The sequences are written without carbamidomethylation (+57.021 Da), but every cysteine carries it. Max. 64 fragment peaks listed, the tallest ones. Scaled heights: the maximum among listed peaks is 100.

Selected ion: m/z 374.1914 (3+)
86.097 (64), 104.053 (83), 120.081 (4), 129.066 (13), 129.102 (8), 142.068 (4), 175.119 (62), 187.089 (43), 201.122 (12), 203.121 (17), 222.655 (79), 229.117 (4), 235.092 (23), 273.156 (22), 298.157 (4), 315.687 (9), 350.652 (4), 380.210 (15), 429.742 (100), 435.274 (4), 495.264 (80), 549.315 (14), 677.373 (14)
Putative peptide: MMVEADLRR (almost certain)
Mods: none | Formula: C45H81N15O14S2 | Calculated mass: 1119.5529 Da | Explained intensity: 78% | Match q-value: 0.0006 | Protein match: GDP-mannose 4,6-dehydratase (gmd, Q88LX8) | Protein positions: 340-348 | Species: Pseudomonas putida | Neutral mass: 1119.552 Da
Interpreted peaks: {"Imm-L/I": 86.10, "Imm-M": 104.05, "y1": 175.12, "int. VE-28": 201.12, "y3(2+)": 222.66, "int. VE": 229.12, "a2": 235.09, "y5(2+)": 315.69, "y6(2+)": 380.21, "y7(2+)": 429.74, "y8(2+)": 495.26}

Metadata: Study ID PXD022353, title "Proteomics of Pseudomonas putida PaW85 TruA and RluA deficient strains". The biological material was derived from Pseudomonas putida KT2440. Recorded for this sample: strain: PaW85 (KT2440 isogenic); material: whole cells; genotype: rluA deletion; medium: M9 glucose + casamino acids; time: mid-log phase. Digest: trypsin. MS used: LTQ Orbitrap XL.